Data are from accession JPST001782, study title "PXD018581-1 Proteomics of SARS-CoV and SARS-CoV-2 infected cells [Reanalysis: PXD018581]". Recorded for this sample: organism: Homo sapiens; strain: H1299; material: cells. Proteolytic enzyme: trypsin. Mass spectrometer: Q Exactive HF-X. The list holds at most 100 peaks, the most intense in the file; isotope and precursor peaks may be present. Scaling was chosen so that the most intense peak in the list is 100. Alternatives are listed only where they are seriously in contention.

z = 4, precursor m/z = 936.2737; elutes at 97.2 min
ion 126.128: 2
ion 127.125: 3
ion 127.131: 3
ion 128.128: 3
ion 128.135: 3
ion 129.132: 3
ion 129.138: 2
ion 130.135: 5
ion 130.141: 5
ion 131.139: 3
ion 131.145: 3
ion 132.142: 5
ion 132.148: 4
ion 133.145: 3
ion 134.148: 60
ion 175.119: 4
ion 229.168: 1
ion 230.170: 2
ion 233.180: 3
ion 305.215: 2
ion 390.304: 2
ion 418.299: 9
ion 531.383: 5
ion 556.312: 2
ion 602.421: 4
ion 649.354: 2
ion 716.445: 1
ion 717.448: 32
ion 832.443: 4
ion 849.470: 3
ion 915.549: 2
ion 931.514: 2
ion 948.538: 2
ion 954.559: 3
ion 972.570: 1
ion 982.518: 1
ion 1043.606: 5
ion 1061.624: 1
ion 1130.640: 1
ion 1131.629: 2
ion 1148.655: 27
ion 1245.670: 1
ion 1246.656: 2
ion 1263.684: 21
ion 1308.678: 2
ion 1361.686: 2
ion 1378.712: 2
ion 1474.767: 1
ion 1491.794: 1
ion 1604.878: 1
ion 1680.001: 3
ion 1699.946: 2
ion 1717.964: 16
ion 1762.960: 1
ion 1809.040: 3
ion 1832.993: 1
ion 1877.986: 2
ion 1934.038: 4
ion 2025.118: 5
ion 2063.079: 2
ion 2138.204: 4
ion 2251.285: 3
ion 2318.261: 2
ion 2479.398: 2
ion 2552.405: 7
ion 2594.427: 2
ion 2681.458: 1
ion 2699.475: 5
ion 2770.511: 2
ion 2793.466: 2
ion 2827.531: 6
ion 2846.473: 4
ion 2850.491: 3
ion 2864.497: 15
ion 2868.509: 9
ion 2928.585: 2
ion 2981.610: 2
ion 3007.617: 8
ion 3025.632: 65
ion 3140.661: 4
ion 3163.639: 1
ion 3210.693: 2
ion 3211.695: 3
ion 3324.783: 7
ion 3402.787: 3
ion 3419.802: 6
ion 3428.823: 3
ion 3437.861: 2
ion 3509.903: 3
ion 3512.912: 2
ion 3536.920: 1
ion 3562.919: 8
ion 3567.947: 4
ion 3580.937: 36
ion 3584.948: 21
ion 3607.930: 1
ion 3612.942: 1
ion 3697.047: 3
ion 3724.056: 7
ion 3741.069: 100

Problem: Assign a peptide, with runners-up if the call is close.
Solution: (tmtpro)-LLADPTGAFGK(tmtpro)ETDLLLDDSLVSIFGNRR, high

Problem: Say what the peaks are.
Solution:
126.128 tag reporter
127.125 tag reporter
127.131 tag reporter
128.128 tag reporter
128.135 tag reporter
129.132 tag reporter
129.138 tag reporter
130.135 tag reporter
130.141 tag reporter
131.139 tag reporter
131.145 tag reporter
132.142 tag reporter
132.148 tag reporter
133.145 tag reporter
134.148 tag reporter
175.119 y1
305.215 intact tag
390.304 a1
418.299 b1
531.383 b2
602.421 b3
649.354 y5
717.448 b4
832.443 y7-NH3
849.470 y7
915.549 b6
931.514 y8-NH3
948.538 y8
954.559 b7-H2O
972.570 b7
1043.606 b8
1061.624 y9
1130.640 y10-H2O
1131.629 y10-NH3
1148.655 y10
1245.670 y11-H2O
1246.656 y11-NH3
1263.684 y11
1361.686 y12-NH3
1378.712 y12
1474.767 y13-NH3
1491.794 y13
1604.878 y14
1680.001 b11
1699.946 y15-H2O
1717.964 y15
1809.040 b12
1832.993 y16
1934.038 y17
2025.118 b14
2063.079 y18
2138.204 b15
2251.285 b16
2479.398 b18
2552.405 y20
2594.427 b19
2681.458 b20
2699.475 y21
2770.511 y22
2827.531 y23
2928.585 y24
3007.617 y25-H2O
3025.632 y25
3140.661 y26
3324.783 y28
3567.947 b28

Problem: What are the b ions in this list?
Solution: b1, b2, b3, b4, b6, b7, b8, b11, b12, b14, b15, b16, b18, b19, b20 and b28.

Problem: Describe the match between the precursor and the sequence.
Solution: We calculate m/z 936.2722, so the error is +1.6 ppm.